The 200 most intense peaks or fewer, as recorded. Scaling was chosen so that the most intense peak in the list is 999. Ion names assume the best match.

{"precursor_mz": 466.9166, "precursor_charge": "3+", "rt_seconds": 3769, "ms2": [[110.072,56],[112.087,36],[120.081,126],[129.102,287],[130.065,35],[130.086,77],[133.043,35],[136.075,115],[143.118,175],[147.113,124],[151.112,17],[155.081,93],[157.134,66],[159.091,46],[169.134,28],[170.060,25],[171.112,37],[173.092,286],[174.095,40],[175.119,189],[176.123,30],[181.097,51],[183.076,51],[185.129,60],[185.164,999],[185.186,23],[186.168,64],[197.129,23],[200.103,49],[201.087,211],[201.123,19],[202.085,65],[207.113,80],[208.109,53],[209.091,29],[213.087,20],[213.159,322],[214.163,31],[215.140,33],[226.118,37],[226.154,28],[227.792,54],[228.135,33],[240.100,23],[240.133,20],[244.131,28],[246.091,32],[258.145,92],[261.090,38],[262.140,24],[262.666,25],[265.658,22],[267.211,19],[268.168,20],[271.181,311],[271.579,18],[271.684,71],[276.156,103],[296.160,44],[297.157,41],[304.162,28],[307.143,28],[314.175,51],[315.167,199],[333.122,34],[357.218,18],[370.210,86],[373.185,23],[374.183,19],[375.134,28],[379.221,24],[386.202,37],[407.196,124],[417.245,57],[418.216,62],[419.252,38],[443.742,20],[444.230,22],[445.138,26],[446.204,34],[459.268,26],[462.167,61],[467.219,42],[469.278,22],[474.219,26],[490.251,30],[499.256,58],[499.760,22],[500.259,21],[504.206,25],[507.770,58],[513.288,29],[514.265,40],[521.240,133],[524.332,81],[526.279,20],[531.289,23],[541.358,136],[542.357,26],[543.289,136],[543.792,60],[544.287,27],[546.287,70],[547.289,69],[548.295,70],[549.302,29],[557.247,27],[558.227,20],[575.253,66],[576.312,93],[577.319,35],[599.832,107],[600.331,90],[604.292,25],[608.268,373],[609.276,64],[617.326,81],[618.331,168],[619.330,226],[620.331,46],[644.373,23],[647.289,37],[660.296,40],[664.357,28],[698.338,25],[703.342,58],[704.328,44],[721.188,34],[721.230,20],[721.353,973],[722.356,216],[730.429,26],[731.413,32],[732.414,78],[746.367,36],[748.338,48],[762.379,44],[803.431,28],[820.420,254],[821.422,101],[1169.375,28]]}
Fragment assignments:
175.119 → y_1
541.358 → y_4
271.181 → y_4++
379.221 → y_6++
443.742 → y_7++
507.770 → y_8++
543.289 → y_9++
599.832 → y_10++
664.357 → y_11++
201.087 → b_2
314.175 → b_3
524.332 → y_4-NH3
262.666 → y_4-NH3++
370.210 → y_6-H2O++
499.256 → y_8-NH3++
183.076 → b_2-H2O
296.160 → b_3-H2O
173.092 → a_2
112.087 → Imm-R-NH3
174.095 → a_2 isotope
176.123 → y_1 isotope
271.684 → y_4++ isotope
499.760 → y_8-NH3++ isotope
500.259 → y_8-NH3++ 2nd isotope
542.357 → y_4 isotope
543.792 → y_9++ isotope
600.331 → y_10++ isotope
Candidate: AELAQETDPLRR (0.99)
Calculated monoisotopic mass: 1397.7263 Da | Matched intensity: 21% | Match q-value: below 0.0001 | Source protein: DNA polymerase delta catalytic subunit (Pold1, P52431) | Residues: 670-681 | Organism: Mus musculus | Observed mass: 1397.728 Da | Order not shown by the fragments: T7-D8, P9-R11

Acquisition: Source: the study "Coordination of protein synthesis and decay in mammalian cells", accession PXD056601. Biological source: Mus musculus. The peptides result from digestion with trypsin. The instrument in this experiment was Orbitrap Exploris 480; ions were fragmented by HCD.